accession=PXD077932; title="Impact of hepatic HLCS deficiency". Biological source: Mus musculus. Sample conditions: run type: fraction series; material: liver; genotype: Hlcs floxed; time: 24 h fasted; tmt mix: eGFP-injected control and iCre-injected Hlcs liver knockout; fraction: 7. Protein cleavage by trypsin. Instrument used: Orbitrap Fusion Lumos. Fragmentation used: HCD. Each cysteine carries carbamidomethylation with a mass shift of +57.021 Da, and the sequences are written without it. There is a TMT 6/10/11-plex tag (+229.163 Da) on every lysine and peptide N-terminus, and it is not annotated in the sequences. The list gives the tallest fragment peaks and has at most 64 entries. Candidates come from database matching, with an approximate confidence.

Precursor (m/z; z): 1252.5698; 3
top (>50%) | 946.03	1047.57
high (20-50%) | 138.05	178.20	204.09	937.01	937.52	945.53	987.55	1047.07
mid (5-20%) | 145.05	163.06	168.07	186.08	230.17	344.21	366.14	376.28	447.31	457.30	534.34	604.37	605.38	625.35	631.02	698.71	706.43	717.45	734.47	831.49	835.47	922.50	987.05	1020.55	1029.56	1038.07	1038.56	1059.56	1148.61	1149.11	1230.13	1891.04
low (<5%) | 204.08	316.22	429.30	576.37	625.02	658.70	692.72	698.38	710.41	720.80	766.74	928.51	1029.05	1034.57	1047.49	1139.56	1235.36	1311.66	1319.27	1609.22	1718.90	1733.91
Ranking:
1) NLFLN[Glycan:HexNAc2Hex9]HSETASAK as its M+1 isotope (high, 90%)
Molecular formula: C148[13C]8H254N22[15N]2O80
Cleavages seen: 12 of 12
Taxon: Mus musculus
Residues whose order the peaks leave open: none
Identified fragments: 138.05 HexNAc fragment oxonium, 168.07 HexNAc-2H2O oxonium, 186.08 HexNAc-H2O oxonium, 204.09 HexNAc oxonium, 230.17 tag ion, 316.22 a1, 344.21 b1, 366.14 HexHexNAc oxonium, 376.28 y1, 429.30 a2, 447.31 y2, 457.30 b2, 534.34 y3, 576.37 a3, 604.37 b3, 605.38 y4, 698.38 Y1 3+, 698.71 Y1 3+ isotope, 706.43 y5, 717.45 b4, 831.49 b5, 835.47 y6, 922.50 y7, 945.53 Y0 2+, 946.03 Y0 2+ isotope, 1038.56 b7-NH3, 1047.07 Y1 2+, 1047.57 Y1 2+ isotope, 1059.56 y8, 1148.61 Y2 2+, 1149.11 Y2 2+ isotope